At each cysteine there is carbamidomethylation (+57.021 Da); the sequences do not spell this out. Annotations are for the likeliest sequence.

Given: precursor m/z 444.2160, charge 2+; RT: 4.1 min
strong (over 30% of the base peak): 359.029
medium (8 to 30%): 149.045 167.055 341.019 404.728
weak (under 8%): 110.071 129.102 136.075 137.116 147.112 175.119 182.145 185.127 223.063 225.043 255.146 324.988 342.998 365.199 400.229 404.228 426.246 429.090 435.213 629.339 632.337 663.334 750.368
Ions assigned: 185.127 (y1 +R(+10.01)), 663.334 (y5), 750.368 (y6 +S), 435.213 (prec-H2O^2+), 110.071 (imm. H)
Matches:
#1 HSETFTR(+10.01) 65%
Observed mass: 886.417 Da

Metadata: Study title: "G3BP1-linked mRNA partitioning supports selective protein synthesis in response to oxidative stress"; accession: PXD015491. Sample species: Homo sapiens. Peptides were generated by digestion with trypsin. The spectra come from Orbitrap Fusion Lumos, and fragmentation was by HCD.